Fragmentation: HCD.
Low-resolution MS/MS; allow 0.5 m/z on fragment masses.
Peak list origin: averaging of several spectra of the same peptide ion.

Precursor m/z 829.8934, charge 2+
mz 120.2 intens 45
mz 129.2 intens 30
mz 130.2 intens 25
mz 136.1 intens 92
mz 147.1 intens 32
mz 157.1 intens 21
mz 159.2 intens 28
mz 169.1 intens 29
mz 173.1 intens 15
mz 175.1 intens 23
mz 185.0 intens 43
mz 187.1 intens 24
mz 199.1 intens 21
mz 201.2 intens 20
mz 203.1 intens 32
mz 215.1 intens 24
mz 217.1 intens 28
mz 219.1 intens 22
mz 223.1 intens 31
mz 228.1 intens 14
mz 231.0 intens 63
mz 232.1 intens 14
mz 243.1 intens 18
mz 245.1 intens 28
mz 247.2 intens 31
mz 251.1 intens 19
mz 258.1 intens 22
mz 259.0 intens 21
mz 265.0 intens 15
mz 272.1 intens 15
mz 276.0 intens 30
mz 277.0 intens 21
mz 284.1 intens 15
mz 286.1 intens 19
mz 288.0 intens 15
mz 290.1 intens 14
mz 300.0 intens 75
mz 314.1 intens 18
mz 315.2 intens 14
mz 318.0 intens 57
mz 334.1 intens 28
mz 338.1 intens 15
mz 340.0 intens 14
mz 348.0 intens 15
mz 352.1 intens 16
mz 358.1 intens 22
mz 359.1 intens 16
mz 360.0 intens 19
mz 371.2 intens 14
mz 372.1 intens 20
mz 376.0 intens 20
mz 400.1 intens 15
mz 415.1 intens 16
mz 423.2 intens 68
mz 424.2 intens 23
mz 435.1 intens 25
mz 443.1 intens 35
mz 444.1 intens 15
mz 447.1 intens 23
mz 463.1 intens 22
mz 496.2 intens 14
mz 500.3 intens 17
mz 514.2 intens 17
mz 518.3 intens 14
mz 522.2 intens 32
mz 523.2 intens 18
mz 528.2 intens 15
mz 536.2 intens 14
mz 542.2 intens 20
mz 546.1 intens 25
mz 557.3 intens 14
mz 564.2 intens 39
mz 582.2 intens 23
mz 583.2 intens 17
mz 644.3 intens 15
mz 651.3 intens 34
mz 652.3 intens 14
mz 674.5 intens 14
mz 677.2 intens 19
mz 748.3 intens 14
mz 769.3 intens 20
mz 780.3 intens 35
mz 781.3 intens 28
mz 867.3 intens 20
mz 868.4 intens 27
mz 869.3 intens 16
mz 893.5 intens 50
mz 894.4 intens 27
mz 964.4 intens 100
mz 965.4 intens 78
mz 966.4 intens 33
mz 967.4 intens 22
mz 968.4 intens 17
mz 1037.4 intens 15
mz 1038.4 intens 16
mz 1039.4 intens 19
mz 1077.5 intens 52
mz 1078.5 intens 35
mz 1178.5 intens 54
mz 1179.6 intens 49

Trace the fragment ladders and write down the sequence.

Precursor m/z 829.8934, charge 2+, neutral mass 1657.772 Da.

y series, read from the C-terminus, starting from water plus a proton (19.018):
y1 147.1: +128.1 = K/Q
y2 276.0: +128.9 = E
y3 423.2: +147.2 = F
y4 522.2: +99.0 = V
y5 651.3: +129.1 = E
y6 780.3: +129.0 = E
y7 893.5: +113.2 = L/I
y8 964.4: +70.9 = A
y9 1077.5: +113.1 = L/I
y10 1178.5: +101.0 = T
Last y ion to whole peptide (MH+): 480.3 = a gap, left open

The b ions, taken from the N-terminus, build up from a proton (1.007):
b2 231.0: +230.0 = a gap (could be D + D, or E + T, or M + V, in either order)
b3 318.0: +87.0 = S
b5 582.2: +264.2 = a gap (could be T + Y, in either order)

Given the precursor mass, the b ion at 318.0 and the y ion at 1178.5 break bonds that are 163.3 apart: Y

Combined: [230.0 Da]SYTLALEEVFE(K/Q). These steps give only the mass of each gap. Any L could be I.

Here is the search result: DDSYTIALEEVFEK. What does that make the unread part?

230.0: DD, 230.054 by calculation
The peptide's calculated mass is 1657.772 Da.

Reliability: 99%
Assigned peaks:
  120.2 F immonium
  136.1 Y immonium
  147.1 y1
  203.1 a2
  231.0 b2
  258.1 y2-H2O
  276.0 y2
  290.1 a3
  300.0 b3-H2O
  318.0 b3
  423.2 y3
  424.2 y3 iso1
  463.1 b4-H2O
  522.2 y4
  564.2 b5-H2O
  582.2 b5
  651.3 y5
  652.3 y5 iso1
  677.2 b6-H2O
  748.3 b7-H2O
  780.3 y6
  893.5 y7
  894.4 y7 iso1
  964.4 y8
  965.4 y8 iso1
  1077.5 y9
  1078.5 y9 iso1
  1178.5 y10
  1179.6 y10 iso1